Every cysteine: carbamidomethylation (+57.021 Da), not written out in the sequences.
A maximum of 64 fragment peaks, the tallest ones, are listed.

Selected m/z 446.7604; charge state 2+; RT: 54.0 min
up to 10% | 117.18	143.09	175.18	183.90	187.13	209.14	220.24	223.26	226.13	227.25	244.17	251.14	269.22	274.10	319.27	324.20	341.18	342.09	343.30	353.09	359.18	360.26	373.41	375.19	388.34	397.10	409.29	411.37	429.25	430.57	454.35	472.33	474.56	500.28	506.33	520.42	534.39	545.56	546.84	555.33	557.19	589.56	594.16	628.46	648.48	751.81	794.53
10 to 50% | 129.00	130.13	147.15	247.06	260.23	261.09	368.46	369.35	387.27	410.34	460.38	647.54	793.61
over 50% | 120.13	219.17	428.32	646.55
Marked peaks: y1+ +K at 147.15 | y2+ +I at 260.23 | y3+ +L at 373.41 | y4+ +S at 460.38 | y6+ +GE at 646.55 | y7+ +F at 793.61 | b2+ +VF at 247.06 | b5+ +GES at 520.42 | y1-H2O+ at 129.00 | y6-H2O+ at 628.46 | a2+ at 219.17 | F immonium at 120.13 | y6+ isotope at 647.54 | y7+ isotope at 794.53
Best match: VFGESLIK - 99%
Calculated monoisotopic mass: 891.5066 Da | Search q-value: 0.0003 | Source protein: 1-deoxy-D-xylulose-5-phosphate synthase (dxs, A0A2N9ATQ0) | Protein positions: 339-346

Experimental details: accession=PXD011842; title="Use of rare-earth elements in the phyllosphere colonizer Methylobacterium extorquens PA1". Taxonomy: Methylorubrum extorquens PA1. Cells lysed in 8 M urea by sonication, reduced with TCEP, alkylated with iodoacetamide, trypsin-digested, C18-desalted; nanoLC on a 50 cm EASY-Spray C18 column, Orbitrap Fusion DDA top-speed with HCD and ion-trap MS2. The sample: strain: PA1; material: bacterial cells. enzyme=trypsin. Instrument: Orbitrap Fusion (fragmentation by HCD). Fragment masses are of low resolution, good to about 0.5 m/z.